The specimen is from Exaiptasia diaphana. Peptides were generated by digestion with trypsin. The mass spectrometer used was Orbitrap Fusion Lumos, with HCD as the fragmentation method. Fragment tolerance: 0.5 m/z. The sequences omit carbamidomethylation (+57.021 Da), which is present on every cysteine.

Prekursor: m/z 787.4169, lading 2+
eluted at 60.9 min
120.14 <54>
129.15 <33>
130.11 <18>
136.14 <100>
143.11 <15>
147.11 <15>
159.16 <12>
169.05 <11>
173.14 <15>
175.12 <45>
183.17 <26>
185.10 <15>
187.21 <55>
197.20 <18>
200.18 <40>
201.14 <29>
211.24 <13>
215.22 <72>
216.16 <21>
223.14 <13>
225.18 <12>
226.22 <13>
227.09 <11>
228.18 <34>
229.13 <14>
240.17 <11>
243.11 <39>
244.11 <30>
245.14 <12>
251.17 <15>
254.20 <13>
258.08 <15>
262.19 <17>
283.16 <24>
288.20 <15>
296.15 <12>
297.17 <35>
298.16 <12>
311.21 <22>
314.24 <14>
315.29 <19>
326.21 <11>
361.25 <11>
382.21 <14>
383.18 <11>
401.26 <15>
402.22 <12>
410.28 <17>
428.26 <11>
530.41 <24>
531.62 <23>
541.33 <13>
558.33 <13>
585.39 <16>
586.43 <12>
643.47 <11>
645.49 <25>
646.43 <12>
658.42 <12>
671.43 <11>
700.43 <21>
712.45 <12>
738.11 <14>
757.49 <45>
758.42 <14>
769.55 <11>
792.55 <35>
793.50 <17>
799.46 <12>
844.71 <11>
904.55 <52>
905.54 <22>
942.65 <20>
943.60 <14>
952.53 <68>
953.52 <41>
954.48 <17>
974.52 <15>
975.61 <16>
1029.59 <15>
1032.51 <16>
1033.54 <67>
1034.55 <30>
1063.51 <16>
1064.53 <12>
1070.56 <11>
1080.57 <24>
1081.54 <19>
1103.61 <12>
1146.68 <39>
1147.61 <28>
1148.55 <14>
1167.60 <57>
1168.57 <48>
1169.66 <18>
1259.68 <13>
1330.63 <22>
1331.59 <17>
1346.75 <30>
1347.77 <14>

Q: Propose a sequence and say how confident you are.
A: NISLLEFGGGPNISR
Probability: 0.99

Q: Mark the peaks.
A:
1033.54  y10
120.14  imm. F
904.55  y9
757.49  y8
175.12  y1
200.18  a2
1146.68  y11
297.17  b3-H2O
228.18  b2
1346.75  y13
1034.55  y10 13C
1147.61  y11 13C
905.54  y9 13C
700.43  y7
315.29  b3
410.28  b4-H2O
262.19  y2
758.42  y8 13C
1347.77  y13 13C
1259.68  y12
541.33  b5
211.24  b2-NH3
799.46  b7-H2O
428.26  b4
643.47  y6

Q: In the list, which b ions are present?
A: b2, b3, b4 and b5.